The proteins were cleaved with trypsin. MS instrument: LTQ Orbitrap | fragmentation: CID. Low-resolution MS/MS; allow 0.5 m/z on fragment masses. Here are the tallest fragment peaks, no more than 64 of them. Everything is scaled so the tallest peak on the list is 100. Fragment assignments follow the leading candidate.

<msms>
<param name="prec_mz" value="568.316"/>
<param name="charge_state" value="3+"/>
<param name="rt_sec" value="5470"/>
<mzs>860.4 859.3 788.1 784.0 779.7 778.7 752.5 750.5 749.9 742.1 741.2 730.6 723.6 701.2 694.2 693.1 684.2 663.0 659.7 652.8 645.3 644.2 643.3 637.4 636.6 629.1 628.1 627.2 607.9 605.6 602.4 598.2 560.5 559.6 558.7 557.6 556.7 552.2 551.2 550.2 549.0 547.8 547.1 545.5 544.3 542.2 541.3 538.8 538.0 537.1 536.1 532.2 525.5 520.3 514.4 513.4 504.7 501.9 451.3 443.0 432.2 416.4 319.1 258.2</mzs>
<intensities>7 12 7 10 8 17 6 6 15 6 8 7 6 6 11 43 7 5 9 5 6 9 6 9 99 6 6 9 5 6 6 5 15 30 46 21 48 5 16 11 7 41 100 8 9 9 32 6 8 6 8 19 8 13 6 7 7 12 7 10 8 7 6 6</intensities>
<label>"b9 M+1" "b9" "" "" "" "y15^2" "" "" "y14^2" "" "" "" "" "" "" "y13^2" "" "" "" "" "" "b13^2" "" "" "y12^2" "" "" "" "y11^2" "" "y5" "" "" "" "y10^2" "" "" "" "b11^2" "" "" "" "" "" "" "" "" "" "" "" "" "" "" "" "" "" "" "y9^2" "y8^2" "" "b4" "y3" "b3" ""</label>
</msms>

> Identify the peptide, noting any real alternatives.
M[Oxidation]GNIGVLTGNKGEIRK, probability 99%